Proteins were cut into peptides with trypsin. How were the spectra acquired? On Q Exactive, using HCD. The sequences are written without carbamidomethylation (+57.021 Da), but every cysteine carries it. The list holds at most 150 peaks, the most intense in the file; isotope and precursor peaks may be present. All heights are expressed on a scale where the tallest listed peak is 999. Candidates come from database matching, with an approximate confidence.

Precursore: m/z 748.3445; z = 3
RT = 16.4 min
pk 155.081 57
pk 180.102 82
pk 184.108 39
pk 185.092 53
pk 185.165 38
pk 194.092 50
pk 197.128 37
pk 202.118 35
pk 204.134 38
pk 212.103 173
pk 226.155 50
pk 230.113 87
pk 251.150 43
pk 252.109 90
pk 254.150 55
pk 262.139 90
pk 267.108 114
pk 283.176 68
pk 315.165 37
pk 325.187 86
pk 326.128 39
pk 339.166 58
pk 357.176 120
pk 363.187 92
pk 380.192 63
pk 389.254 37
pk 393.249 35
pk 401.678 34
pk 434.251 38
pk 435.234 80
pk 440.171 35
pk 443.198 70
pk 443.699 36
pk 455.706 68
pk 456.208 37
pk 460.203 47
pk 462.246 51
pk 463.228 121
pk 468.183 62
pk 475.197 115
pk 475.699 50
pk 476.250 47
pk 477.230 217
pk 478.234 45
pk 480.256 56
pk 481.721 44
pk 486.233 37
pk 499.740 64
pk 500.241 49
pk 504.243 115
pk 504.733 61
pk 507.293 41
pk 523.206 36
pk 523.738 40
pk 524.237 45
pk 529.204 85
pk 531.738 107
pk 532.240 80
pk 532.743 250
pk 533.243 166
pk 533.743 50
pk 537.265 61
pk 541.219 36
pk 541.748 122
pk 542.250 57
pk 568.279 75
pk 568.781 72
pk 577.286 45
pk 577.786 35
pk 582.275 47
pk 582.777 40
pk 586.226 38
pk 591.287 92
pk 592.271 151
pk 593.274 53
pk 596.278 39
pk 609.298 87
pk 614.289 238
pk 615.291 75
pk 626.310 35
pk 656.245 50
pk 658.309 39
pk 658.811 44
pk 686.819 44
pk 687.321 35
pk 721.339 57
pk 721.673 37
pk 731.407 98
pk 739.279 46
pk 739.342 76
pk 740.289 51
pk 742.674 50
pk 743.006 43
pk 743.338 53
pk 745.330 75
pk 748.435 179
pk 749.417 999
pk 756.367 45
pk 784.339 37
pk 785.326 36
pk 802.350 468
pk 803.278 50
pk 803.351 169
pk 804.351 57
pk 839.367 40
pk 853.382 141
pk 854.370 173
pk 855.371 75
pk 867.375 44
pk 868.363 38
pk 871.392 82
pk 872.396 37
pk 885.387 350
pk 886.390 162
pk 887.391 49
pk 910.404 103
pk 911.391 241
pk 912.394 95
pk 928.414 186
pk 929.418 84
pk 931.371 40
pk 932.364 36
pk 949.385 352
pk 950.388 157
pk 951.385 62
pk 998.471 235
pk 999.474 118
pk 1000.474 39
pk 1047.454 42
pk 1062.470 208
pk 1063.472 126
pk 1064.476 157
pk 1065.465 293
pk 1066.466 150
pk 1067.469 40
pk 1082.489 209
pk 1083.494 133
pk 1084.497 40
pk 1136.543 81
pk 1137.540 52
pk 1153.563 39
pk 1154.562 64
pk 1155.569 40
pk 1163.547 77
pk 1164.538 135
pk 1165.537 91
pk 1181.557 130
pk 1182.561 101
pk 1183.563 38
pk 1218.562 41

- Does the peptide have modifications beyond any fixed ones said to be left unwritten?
  Yes, it carries oxidation on M13.

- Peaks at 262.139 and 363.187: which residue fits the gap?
  A residue mass of 101.048, that of threonine (T), matches the observed gap of 101.048.

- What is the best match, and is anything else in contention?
  QTIHEFDGPGVIM[Oxidation]GMHNTDK
Estimated confidence: almost certain

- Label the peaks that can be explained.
  155.081  GP internal
202.118  a2
212.103  b2-H2O
230.113  b2
251.150  IH internal
252.109  HN internal
254.150  PGV internal
262.139  y2
267.108  HE internal
325.187  b3-H2O
326.128  GMH internal
363.187  y3
380.192  IHE internal
401.678  y7^2
440.171  GMHN internal
443.198  y8-CH4SO^2
443.699  y8-CH4SO^2+i
455.706  b8-H2O^2
456.208  b8-H2O^2+i
460.203  y4-NH3
462.246  b4-H2O
463.228  b4-NH3
468.183  HNTD internal
475.197  y8^2
475.699  y8^2+i
477.230  y4
478.234  y4+i
480.256  b4
499.740  y9-CH4SO^2
500.241  y9-CH4SO^2+i
529.204  HEFD internal
531.738  y9^2
532.240  y9^2+i
532.743  b10-H2O^2
533.243  b10-H2O^2+i
533.743  b10-H2O^2+2i
541.748  b10^2
542.250  b10^2+i
582.275  b11-H2O^2
582.777  b11-H2O^2+i
591.287  b11^2
592.271  b5-NH3
593.274  b5-NH3+i
596.278  y5-H2O
609.298  b5
614.289  y5
615.291  y5+i
626.310  y12-CH4SO^2
658.309  y12^2
658.811  y12^2+i
686.819  y13^2
687.321  y13^2+i
721.339  b13^2
739.342  b6-NH3
742.674  precursor-NH3^3
743.006  precursor-NH3^3+i
743.338  precursor-NH3^3+2i
745.330  y6
756.367  b6
784.339  y7-H2O
785.326  y7-NH3
802.350  y7
803.351  y7+i
804.351  y7+2i
853.382  b7-H2O
854.370  b7-NH3
855.371  b7-NH3+i
871.392  b7
872.396  b7+i
885.387  y8-CH4SO
886.390  y8-CH4SO+i
887.391  y8-CH4SO+2i
910.404  b8-H2O
911.391  b8-NH3
912.394  b8-NH3+i
928.414  b8
929.418  b8+i
931.371  y8-H2O
949.385  y8
950.388  y8+i
951.385  y8+2i
998.471  y9-CH4SO
999.474  y9-CH4SO+i
1000.474  y9-CH4SO+2i
1062.470  y9
1063.472  y9+i
1064.476  b10-H2O
1065.465  b10-NH3
1066.466  b10-NH3+i
1067.469  b10-NH3+2i
1082.489  b10
1083.494  b10+i
1084.497  b10+2i
1153.563  a11
1154.562  y11-CH4SO
1155.569  y11-CH4SO+i
1163.547  b11-H2O
1164.538  b11-NH3
1165.537  b11-NH3+i
1181.557  b11
1182.561  b11+i
1183.563  b11+2i
1218.562  y11

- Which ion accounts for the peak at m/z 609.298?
  It is b5 at m/z 609.298: the first 5 residues (QTIHE), charge 1+.

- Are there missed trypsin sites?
  No missed cleavages.